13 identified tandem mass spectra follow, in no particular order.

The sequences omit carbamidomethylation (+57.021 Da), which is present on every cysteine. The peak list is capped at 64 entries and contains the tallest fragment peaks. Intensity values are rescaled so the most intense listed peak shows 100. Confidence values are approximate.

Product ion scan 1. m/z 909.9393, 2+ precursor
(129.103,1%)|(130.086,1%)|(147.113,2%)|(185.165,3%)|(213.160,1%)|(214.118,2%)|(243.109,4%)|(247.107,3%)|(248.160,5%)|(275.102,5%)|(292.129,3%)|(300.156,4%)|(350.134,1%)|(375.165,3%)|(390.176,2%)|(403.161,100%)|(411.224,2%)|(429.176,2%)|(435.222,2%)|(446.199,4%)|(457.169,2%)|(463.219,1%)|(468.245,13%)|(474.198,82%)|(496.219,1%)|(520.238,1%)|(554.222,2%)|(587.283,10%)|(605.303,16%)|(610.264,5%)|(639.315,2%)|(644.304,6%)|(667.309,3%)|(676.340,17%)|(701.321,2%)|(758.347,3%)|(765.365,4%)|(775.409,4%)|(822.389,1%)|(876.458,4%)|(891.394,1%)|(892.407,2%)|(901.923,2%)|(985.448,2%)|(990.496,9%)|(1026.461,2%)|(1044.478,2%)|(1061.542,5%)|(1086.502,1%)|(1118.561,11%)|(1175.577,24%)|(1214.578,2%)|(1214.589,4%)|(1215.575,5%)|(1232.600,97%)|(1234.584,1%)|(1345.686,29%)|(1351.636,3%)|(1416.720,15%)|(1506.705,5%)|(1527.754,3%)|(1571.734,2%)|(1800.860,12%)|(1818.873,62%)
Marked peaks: y1 at 147.11 | y2 at 248.16 | y3 at 411.22 | y4 at 468.25 | y5 at 605.30 | y6 at 676.34 | y7 at 775.41 | y8 at 876.46 | y9 at 990.50 | y10 at 1061.54 | y11 at 1118.56 | y12 at 1175.58 | y13 at 1232.60 | y14 at 1345.69 | y15 at 1416.72 | b2 at 275.10 | b3 at 403.16 | b4 at 474.20 | b5 at 587.28 | b6 at 644.30 | b7 at 701.32 | b8 at 758.35 | b11 at 1044.48 | b13 at 1214.58 | b14 at 1351.64 | b16 at 1571.73 | y1-H2O at 129.10 | y1-NH3 at 130.09 | y13-H2O at 1214.59 | y13-NH3 at 1215.58 | y16-NH3 at 1527.75 | b4-NH3 at 457.17 | b11-H2O at 1026.46 | a2 at 247.11 | a3 at 375.17 | precursor at 1818.87 | GAN internal at 243.11 | YQ internal at 292.13
Best match: (pyro)-QYQALGGGANTVAHGYTK (confident, 99%)
Residues the ladder does not order: Q1-Y2

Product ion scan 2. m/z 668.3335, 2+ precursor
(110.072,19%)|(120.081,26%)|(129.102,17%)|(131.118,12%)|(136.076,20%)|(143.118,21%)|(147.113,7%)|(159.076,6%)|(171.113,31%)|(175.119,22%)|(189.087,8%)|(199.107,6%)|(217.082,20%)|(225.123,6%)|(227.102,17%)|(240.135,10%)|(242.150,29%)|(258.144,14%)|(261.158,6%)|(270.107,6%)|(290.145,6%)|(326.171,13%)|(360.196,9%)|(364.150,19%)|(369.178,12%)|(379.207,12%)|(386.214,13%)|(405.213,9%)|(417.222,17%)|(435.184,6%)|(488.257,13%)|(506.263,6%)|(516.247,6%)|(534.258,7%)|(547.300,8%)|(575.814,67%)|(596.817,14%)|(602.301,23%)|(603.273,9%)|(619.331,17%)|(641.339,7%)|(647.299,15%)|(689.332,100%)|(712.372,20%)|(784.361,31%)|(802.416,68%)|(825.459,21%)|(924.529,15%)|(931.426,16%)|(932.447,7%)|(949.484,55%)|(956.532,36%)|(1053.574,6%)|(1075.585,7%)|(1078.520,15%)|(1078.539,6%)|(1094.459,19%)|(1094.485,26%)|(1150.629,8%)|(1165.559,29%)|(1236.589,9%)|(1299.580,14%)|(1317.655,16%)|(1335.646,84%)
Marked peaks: y1 at 175.12 | y3 at 360.20 | y4 at 417.22 | y5 at 488.26 | y6 at 602.30 | y7 at 689.33 | y8 at 802.42 | y9 at 949.48 | y10 at 1078.52 | y11 at 1165.56 | y12 at 1236.59 | b2 at 171.11 | b3 at 258.14 | b5 at 534.26 | b3-H2O at 240.14 | b4-H2O at 369.18 | b5-H2O at 516.25 | a2 at 143.12 | a5 at 506.26 | AS internal at 159.08 | SE-CO internal at 189.09 | SE internal at 217.08 | FL internal at 261.16 | SEF internal at 364.15 | ASEF internal at 435.18 | immonium F at 120.08
Best match: VASEFLSNAGNAR (confident, 99%)
Residues the ladder does not order: N11-A12

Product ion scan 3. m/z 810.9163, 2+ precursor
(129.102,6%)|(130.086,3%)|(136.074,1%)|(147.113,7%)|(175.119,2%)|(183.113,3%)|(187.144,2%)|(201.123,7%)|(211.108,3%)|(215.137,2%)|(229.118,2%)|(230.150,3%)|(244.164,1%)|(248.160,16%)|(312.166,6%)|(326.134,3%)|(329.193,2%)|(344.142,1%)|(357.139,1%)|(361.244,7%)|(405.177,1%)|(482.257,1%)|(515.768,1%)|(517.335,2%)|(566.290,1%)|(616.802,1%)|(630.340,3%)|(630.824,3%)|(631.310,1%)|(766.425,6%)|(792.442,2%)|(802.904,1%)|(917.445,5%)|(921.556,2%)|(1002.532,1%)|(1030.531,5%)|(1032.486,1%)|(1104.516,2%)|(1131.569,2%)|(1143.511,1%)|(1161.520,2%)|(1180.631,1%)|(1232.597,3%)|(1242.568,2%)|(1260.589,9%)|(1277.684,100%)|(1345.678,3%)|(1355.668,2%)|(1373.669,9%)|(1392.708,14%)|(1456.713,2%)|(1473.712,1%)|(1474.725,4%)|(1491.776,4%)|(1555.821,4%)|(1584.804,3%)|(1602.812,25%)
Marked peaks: y1 at 147.11 | y2 at 248.16 | y3 at 361.24 | y5 at 517.34 | y8 at 921.56 | y11 at 1180.63 | y12 at 1277.68 | y13 at 1392.71 | y14 at 1491.78 | b2 at 229.12 | b3 at 344.14 | b11 at 1161.52 | b12 at 1260.59 | b13 at 1373.67 | b14 at 1474.73 | y1-H2O at 129.10 | y1-NH3 at 130.09 | y2-H2O at 230.15 | y12-H2O²⁺ at 630.34 | y12-NH3²⁺ at 630.82 | b2-H2O at 211.11 | b3-H2O at 326.13 | b11-H2O at 1143.51 | b12-H2O at 1242.57 | b13-H2O at 1355.67 | b14-H2O at 1456.71 | a2 at 201.12 | a12 at 1232.60 | a13 at 1345.68 | LT-CO internal at 187.14 | LT internal at 215.14 | DPSG internal at 357.14
Best match: EVDPSGDRTFGVLTK (confident, 99%)
Residues the ladder does not order: S5-D7, R8-F10

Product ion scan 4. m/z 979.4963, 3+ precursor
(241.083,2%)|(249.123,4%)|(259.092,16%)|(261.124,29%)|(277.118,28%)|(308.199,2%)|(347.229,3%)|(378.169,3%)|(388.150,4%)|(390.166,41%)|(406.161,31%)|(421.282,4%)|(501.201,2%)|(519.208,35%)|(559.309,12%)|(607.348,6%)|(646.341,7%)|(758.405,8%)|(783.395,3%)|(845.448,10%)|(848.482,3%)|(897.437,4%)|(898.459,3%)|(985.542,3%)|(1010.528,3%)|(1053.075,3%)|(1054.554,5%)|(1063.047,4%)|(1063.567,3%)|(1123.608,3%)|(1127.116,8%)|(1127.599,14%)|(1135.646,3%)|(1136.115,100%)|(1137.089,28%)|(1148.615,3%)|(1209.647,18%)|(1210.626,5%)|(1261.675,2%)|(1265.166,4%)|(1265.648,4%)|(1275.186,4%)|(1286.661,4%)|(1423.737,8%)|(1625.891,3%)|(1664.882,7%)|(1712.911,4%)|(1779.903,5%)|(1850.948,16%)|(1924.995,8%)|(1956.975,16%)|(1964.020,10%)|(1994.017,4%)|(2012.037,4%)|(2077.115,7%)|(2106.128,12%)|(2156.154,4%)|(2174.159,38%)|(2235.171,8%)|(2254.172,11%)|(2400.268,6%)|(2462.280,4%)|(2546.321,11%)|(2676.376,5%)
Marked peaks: y3 at 347.23 | y5 at 559.31 | y6 at 646.34 | y7 at 783.40 | y8 at 897.44 | y9 at 1010.53 | y10 at 1123.61 | y11 at 1286.66 | y12 at 1423.74 | y14 at 1664.88 | y15 at 1779.90 | y16 at 1850.95 | y17 at 1964.02 | y18 at 2077.12 | y19 at 2174.16 | y20²⁺ at 1136.12 | y21²⁺ at 1209.65 | y23 at 2676.38 | b2 at 261.12 | b3 at 390.17 | b4 at 519.21 | y19-H2O at 2156.15 | y20-NH3 at 2254.17 | y20-H2O²⁺ at 1127.12 | y20-NH3²⁺ at 1127.60 | y21-H2O at 2400.27 | y22-H2O²⁺ at 1265.17 | y22-NH3²⁺ at 1265.65 | b4-H2O at 501.20 | b19-H2O²⁺ at 1137.09 | EE-H2O internal at 241.08 | FE-CO internal at 249.12 | EE internal at 259.09 | FE internal at 277.12 | PPL internal at 308.20 | FEE-H2O internal at 388.15 | FEE internal at 406.16 | PPLI internal at 421.28 | PPLIAD internal at 607.35
Best match: (ac)-AFEEFPPLIADQLHYLLNHSPDSIK (confident, 99%)
Residues the ladder does not order: A1-F2, Q12-L13, P21-D22, S23-K25

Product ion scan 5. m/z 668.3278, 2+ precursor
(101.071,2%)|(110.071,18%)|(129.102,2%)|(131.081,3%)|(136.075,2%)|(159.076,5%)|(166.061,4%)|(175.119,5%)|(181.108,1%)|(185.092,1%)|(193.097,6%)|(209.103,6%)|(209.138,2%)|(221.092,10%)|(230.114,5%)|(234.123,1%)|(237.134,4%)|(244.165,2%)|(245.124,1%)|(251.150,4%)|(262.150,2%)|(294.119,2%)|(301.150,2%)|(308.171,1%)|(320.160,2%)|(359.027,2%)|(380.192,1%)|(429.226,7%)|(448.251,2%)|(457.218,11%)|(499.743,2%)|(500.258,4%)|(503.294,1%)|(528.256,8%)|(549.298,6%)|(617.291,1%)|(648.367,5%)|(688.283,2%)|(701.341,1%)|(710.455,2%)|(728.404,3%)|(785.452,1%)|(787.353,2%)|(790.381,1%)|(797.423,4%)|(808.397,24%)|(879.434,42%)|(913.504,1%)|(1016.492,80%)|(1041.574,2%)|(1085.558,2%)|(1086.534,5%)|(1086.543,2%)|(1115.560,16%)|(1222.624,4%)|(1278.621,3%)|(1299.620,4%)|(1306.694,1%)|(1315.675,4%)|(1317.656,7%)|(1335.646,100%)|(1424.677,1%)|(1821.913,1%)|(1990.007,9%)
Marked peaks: y1 at 175.12 | y2 at 262.15 | y4 at 448.25 | y5 at 549.30 | y6 at 648.37 | y7 at 808.40 | y8 at 879.43 | y9 at 1016.49 | y10 at 1115.56 | y11 at 1278.62 | b2 at 221.09 | b3 at 320.16 | b4 at 457.22 | b5 at 528.26 | b6 at 688.28 | b7 at 787.35 | y2-NH3 at 245.12 | y7-H2O at 790.38 | y9-H2O²⁺ at 499.74 | a2 at 193.10 | a4 at 429.23 | a5 at 500.26 | precursor at 1335.65 | HA-CO internal at 181.11 | HA internal at 209.10 | VH-CO internal at 209.14 | VH internal at 237.13 | VHA internal at 308.17 | immonium H at 110.07 | immonium Y at 136.08
Best match: GYVHACVTSVSR (confident, 99%)
Residues the ladder does not order: S9-V10

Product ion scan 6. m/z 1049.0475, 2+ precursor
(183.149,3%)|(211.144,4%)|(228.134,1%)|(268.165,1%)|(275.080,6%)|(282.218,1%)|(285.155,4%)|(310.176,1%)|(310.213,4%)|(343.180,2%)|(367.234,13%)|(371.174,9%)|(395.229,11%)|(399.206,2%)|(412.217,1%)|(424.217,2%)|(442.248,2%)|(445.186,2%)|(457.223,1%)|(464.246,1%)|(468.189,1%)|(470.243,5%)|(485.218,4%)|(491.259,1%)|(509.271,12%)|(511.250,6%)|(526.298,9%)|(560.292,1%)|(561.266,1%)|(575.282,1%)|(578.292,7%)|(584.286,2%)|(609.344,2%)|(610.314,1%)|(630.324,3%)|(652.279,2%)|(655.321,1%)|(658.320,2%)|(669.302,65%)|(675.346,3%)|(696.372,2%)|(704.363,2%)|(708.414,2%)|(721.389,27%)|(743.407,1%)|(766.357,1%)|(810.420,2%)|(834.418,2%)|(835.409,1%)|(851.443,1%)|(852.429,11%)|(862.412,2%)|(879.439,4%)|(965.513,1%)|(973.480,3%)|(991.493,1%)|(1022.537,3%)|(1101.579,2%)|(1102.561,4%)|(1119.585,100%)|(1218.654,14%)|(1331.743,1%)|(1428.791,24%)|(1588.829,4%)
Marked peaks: y2 at 310.18 | y3 at 424.22 | y4 at 511.25 | y6 at 721.39 | y7 at 852.43 | y8 at 965.51 | y9 at 1022.54 | y10 at 1119.59 | y10²⁺ at 560.29 | y11 at 1218.65 | y12 at 1331.74 | y13 at 1428.79 | y14 at 1588.83 | b4 at 395.23 | b5 at 509.27 | b6 at 669.30 | b7 at 766.36 | b8 at 879.44 | y6-NH3 at 704.36 | y7-H2O at 834.42 | y7-NH3 at 835.41 | y10-H2O at 1101.58 | y10-NH3 at 1102.56 | b5-H2O at 491.26 | b6-NH3 at 652.28 | b8-NH3 at 862.41 | a4 at 367.23 | a8 at 851.44 | PI-CO internal at 183.15 | PI internal at 211.14 | IN internal at 228.13 | PGI internal at 268.17 | NC internal at 275.08 | GIN internal at 285.16 | PIV internal at 310.21 | CPI internal at 371.17 | PGIM internal at 399.21 | PISN internal at 412.22 | GINC internal at 445.19 | CPIV internal at 470.24 | INCP internal at 485.22 | PISNY internal at 575.28 | PGIMPI internal at 609.34
Best match: (pyro)-QIGINCPIVPGIMPISNYK (confident, 99%)
Residues the ladder does not order: Q1-I4, P14-I15, Y18-K19

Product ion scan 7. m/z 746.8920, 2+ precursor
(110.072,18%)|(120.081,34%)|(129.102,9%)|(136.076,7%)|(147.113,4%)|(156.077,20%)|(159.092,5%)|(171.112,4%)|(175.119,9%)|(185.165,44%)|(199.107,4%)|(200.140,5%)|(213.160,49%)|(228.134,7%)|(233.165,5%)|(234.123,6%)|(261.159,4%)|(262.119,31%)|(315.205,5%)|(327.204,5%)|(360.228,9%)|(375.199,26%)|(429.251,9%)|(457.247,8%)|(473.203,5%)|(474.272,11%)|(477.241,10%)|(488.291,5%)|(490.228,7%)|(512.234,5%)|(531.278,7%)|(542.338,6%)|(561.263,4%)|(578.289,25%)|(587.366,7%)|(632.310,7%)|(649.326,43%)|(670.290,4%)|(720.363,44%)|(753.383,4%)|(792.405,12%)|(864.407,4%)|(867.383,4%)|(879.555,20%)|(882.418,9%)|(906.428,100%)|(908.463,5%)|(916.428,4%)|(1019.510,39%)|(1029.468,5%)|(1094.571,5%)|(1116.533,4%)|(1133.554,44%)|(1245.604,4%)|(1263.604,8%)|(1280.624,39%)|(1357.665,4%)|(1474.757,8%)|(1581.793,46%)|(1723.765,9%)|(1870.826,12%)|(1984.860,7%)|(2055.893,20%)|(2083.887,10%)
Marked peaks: y1 at 175.12 | y4 at 477.24 | y5 at 578.29 | y6 at 649.33 | y7 at 720.36 | y9 at 906.43 | y10 at 1019.51 | y11 at 1133.55 | y12 at 1280.62 | b2 at 213.16 | b3 at 360.23 | b4 at 474.27 | y5-NH3 at 561.26 | y11-NH3 at 1116.53 | y12-NH3 at 1263.60 | b4-NH3 at 457.25 | a2 at 185.17 | NL-CO internal at 200.14 | NL internal at 228.13 | LF-CO internal at 233.17 | FN-CO internal at 234.12 | LF internal at 261.16 | FN internal at 262.12 | LFNL internal at 488.29 | FNLD internal at 490.23 | immonium F at 120.08
Best match: VLFNLDAAATTSNR (confident, 99%)
Residues the ladder does not order: V1-L2, D6-A7, T11-N13

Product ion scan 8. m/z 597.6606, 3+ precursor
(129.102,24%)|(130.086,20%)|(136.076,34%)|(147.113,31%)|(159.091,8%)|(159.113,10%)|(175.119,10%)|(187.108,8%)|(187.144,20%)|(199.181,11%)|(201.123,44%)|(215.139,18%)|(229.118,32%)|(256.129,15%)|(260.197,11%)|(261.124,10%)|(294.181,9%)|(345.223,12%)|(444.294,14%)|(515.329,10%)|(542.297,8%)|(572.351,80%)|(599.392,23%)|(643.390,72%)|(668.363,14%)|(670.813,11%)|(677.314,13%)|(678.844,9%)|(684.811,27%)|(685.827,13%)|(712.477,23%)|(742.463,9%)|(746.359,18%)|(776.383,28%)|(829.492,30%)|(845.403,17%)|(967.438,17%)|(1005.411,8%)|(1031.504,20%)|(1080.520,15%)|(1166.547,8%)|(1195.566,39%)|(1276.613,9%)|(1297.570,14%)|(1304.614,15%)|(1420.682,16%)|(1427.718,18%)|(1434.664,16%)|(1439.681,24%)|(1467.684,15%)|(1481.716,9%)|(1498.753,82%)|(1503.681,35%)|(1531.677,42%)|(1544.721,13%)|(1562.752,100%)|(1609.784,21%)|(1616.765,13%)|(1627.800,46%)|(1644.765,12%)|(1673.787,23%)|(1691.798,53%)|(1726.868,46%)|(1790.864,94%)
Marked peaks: y1 at 175.12 | y3 at 345.22 | y4 at 444.29 | y5 at 515.33 | y6 at 572.35 | y7 at 643.39 | y8 at 742.46 | y9 at 829.49 | b2 at 215.14 | b6 at 677.31 | b7 at 776.38 | b8-H2O at 845.40 | b10-H2O at 1031.50 | a2 at 187.14 | immonium Y at 136.08
Best match: ITSDPYVSVSVAGAVIGR (confident, 99%)
Residues the ladder does not order: I1-T2, S3-Y6, S8-V9, I16-G17

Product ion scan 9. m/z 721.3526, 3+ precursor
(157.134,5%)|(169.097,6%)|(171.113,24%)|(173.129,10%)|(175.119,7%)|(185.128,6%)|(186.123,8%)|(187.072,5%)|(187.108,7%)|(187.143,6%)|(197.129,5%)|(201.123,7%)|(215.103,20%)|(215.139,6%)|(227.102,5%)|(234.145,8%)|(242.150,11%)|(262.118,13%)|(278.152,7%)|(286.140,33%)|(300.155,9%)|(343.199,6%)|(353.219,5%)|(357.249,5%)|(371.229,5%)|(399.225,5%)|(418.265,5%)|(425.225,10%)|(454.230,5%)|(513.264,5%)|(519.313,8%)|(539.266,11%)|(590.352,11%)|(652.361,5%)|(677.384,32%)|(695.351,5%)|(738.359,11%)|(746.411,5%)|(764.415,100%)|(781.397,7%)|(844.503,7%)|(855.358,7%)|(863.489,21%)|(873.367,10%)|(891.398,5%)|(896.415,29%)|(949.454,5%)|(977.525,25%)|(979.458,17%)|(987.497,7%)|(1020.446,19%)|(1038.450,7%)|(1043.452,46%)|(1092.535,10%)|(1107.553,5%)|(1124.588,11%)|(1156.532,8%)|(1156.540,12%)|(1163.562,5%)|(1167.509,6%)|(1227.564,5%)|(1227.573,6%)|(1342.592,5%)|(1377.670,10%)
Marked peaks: y2 at 234.15 | y4 at 418.27 | y5 at 519.31 | y6 at 590.35 | y7 at 677.38 | y8 at 764.42 | y9 at 863.49 | y10 at 977.53 | y11 at 1124.59 | b2 at 171.11 | b3 at 242.15 | b4 at 343.20 | b9 at 891.40 | b10 at 1038.45 | y4-NH3²⁺ at 201.12 | y8-H2O at 746.41 | b5-H2O at 454.23 | b9-H2O at 873.37 | b10-H2O at 1020.45 | b11-H2O at 1167.51 | LA-CO internal at 157.13 | VS-H2O internal at 169.10 | LA internal at 185.13 | VS internal at 187.11 | TL-CO internal at 187.14 | TL-H2O internal at 197.13 | TL internal at 215.14 | FN internal at 262.12
Best match: AVATECGTTFFNVSSATLASK (confident, 99%)
Residues the ladder does not order: A1-V2, E5-T9, L18-A19, S20-K21

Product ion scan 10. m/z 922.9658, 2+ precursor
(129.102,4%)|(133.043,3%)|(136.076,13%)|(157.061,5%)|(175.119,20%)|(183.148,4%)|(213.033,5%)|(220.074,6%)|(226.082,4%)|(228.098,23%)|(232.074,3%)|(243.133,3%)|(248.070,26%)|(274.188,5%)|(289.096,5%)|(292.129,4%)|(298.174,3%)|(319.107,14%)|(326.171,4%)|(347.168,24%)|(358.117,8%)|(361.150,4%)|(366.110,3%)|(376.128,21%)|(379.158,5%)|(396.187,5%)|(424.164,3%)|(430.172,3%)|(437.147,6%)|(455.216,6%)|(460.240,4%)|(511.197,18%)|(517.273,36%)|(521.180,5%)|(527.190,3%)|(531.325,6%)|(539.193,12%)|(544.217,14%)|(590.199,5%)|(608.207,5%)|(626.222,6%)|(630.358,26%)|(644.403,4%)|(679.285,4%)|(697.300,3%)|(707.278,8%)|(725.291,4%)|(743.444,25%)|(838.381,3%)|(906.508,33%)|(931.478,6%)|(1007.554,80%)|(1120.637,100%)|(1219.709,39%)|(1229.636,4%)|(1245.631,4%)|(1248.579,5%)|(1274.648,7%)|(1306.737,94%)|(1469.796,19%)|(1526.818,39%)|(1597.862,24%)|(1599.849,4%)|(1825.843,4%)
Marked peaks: y1 at 175.12 | y3 at 347.17 | y5 at 517.27 | y6 at 630.36 | y7 at 743.44 | y8 at 906.51 | y9 at 1007.55 | y10 at 1120.64 | y11 at 1219.71 | y12 at 1306.74 | y13 at 1469.80 | y14 at 1526.82 | y15 at 1597.86 | b2 at 248.07 | b3 at 319.11 | b4 at 376.13 | b5 at 539.19 | b6 at 626.22 | b7 at 725.29 | b8 at 838.38 | b4-H2O at 358.12 | b5-H2O at 521.18 | b6-H2O at 608.21 | b7-H2O at 707.28 | a2 at 220.07 | a5 at 511.20 | a7 at 697.30 | CA internal at 232.07 | CAG internal at 289.10 | AGY internal at 292.13 | immonium C(cam) at 133.04 | immonium Y at 136.08
Best match: SCAGYSVITYILGIGDR (confident, 99%)
Residues the ladder does not order: S1-C2, G13-I14, G15-D16

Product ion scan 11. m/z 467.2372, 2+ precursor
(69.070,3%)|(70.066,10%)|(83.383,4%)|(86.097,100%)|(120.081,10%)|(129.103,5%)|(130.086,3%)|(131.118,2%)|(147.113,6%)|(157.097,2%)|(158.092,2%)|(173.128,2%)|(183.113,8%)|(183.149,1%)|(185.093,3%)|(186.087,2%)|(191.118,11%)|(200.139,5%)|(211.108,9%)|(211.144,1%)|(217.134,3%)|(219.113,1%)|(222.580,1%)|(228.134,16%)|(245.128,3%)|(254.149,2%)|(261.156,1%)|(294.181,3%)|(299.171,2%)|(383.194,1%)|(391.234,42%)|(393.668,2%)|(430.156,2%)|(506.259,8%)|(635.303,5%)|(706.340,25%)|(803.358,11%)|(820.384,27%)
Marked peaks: y1 at 147.11 | y2 at 294.18 | y3 at 391.23 | y4 at 506.26 | y5 at 635.30 | y6 at 706.34 | y7 at 820.38 | b2 at 228.13 | b3 at 299.17 | y1-H2O at 129.10 | y1-NH3 at 130.09 | y7-NH3 at 803.36 | b2-NH3 at 211.11 | a2 at 200.14 | NA-CO internal at 158.09 | NA internal at 186.09 | PF-CO internal at 217.13 | PF internal at 245.13 | NAED internal at 430.16 | immonium P at 70.07 | immonium L/I at 86.10 | immonium F at 120.08
Best match: INAEDPFK (confident, 99%)
Residues the ladder does not order: none

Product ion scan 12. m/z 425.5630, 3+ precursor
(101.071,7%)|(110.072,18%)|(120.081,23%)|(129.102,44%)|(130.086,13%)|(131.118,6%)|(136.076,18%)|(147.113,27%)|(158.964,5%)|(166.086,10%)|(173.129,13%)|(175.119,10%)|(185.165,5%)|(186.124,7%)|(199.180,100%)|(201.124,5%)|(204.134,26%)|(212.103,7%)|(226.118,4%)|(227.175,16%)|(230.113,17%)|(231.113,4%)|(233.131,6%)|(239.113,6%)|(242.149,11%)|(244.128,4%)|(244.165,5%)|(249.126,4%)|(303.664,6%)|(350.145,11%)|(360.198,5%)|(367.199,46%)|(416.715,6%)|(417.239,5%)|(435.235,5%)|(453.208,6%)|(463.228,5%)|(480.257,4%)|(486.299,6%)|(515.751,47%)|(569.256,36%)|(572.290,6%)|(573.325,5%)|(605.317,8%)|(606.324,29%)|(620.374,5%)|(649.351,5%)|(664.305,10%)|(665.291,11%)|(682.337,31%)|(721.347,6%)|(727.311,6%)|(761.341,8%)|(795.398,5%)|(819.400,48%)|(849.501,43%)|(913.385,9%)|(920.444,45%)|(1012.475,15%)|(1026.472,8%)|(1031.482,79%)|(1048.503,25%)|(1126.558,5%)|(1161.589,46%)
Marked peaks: y1 at 147.11 | y2 at 204.13 | y3 at 367.20 | y5 at 569.26 | y6 at 682.34 | y7 at 819.40 | y8 at 920.44 | y9 at 1048.50 | y10 at 1161.59 | b2 at 227.18 | y1-H2O at 129.10 | y1-NH3 at 130.09 | y2-H2O at 186.12 | y9-NH3 at 1031.48 | y9-H2O²⁺ at 515.75 | y10-H2O²⁺ at 572.29 | a2 at 199.18 | IS-CO internal at 173.13 | IS internal at 201.12 | QT-H2O internal at 212.10 | QT internal at 230.11 | TH internal at 239.11 | IQ internal at 242.15 | HISD internal at 453.21 | IQTH internal at 480.26 | immonium Q at 101.07 | immonium H at 110.07 | immonium Y at 136.08
Best match: LIQTHISDYGK (confident, 99%)
Residues the ladder does not order: S7-D8

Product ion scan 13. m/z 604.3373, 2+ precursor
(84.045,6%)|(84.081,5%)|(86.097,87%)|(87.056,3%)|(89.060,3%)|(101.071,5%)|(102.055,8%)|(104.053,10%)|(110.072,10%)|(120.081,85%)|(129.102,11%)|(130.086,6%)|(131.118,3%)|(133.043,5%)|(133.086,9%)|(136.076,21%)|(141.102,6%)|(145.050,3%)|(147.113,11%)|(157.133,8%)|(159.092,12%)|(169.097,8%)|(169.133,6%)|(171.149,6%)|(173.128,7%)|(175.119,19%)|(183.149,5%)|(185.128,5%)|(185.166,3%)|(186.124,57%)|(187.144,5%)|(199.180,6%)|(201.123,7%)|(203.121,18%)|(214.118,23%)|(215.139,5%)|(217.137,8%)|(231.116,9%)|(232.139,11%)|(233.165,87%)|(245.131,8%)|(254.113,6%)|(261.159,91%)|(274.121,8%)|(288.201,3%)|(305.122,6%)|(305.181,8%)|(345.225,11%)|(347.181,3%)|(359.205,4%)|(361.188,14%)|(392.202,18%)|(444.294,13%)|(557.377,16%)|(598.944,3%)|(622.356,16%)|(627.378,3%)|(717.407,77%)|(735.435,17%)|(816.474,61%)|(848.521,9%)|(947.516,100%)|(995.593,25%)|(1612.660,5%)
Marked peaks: y1 at 175.12 | y2 at 232.14 | y3 at 345.23 | y4 at 444.29 | y5 at 557.38 | y6 at 717.41 | y6²⁺ at 359.21 | y7 at 816.47 | y8 at 947.52 | b2 at 261.16 | b3 at 392.20 | a2 at 233.17 | MV-CO internal at 203.12 | LM-CO internal at 217.14 | MV internal at 231.12 | LM internal at 245.13 | CL internal at 274.12 | immonium L/I at 86.10 | immonium M at 104.05 | immonium F at 120.08 | immonium C(cam) at 133.04
Best match: FLMVCLVLGR (confident, 99%)
Residues the ladder does not order: F1-L2

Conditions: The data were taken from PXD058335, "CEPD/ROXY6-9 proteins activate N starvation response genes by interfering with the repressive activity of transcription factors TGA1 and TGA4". Sample: Arabidopsis thaliana. Proteins were proteolysed with trypsin. Acquired on Q Exactive HF. The software merged each recognised isotope cluster into one peak at charge 1.